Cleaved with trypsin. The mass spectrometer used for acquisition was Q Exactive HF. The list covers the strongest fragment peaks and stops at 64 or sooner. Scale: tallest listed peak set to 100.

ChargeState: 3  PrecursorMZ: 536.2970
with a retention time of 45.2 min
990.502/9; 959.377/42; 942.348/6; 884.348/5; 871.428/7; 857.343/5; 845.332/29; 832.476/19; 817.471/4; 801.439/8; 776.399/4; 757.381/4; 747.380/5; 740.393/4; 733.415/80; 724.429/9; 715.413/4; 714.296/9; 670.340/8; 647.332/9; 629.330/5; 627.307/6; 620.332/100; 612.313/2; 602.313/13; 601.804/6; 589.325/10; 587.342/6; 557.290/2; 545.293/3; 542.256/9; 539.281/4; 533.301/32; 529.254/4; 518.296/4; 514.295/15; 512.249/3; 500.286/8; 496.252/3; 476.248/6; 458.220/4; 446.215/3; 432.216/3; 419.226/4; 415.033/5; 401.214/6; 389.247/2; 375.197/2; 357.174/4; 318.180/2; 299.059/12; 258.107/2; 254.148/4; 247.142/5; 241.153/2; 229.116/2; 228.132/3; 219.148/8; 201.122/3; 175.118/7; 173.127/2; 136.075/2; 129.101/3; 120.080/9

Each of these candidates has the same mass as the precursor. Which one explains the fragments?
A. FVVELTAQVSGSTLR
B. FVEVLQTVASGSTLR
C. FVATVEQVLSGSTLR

Option C: FVATVEQVLSGSTLR.

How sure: almost certain
Annotated peaks:
m/z 120.080: imm F
m/z 173.127: int(TV-CO)
m/z 175.118: y1
m/z 201.122: int(TV)
m/z 219.148: a2
m/z 228.132: int(QV)
m/z 229.116: int(VE)
m/z 247.142: b2
m/z 258.107: int(EQ)
m/z 318.180: b3
m/z 357.174: int(VEQ)
m/z 389.247: y3
m/z 401.214: b4-H2O
m/z 419.226: b4
m/z 458.220: int(TVEQ)
m/z 500.286: b5-H2O
m/z 518.296: b5
m/z 533.301: y5
m/z 545.293: y10^2+
m/z 620.332: y6
m/z 629.330: b6-H2O
m/z 647.332: b6
m/z 733.415: y7
m/z 757.381: b7-H2O
m/z 832.476: y8